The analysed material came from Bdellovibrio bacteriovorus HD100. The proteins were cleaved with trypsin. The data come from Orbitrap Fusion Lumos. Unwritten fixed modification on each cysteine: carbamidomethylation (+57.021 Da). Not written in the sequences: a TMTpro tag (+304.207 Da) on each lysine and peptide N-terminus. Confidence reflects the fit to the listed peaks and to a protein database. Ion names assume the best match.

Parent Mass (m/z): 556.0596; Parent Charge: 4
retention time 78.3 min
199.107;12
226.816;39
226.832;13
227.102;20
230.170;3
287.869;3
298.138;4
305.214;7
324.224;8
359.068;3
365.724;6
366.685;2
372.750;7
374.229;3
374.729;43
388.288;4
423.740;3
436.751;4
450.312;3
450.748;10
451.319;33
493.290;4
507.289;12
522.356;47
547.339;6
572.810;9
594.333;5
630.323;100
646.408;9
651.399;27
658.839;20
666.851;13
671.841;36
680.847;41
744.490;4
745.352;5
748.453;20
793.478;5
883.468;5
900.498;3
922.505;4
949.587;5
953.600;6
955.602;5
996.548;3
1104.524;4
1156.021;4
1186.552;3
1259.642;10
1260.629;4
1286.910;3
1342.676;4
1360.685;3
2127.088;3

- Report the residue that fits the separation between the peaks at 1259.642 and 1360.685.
  The distance between the peaks is 101.043, which fits the residue mass of threonine (T), 101.048.

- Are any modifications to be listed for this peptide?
  Negative.

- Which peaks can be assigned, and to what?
  451.319	y1 +K
522.356	y2 +A
651.399	y3 +E
748.453	y4 +P
374.729	y4++
450.748	b4++
507.289	b5++ +I
572.810	b6++ +M
1259.642	b7 +D
630.323	b7++
1360.685	b8 +T
680.847	b8++
365.724	y4-H2O++
883.468	b4-NH3
996.548	b5-NH3
1342.676	b8-H2O
671.841	b8-H2O++
199.107	internal PE-CO
227.102	internal PE
298.138	internal PEA
305.214	whole tag

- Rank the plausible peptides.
  RFYEIMDTIPEAK 99%

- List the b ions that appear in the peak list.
  b4, b5, b6, b7 and b8.

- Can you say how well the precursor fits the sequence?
  Since the calculated m/z is 556.0600, the error works out to -0.8 ppm.

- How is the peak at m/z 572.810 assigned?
  The ion b6++ gives the peak at m/z 572.810; it corresponds to the first 6 residues (RFYEIM), charge 2+.

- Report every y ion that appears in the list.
  y1, y2, y3 and y4.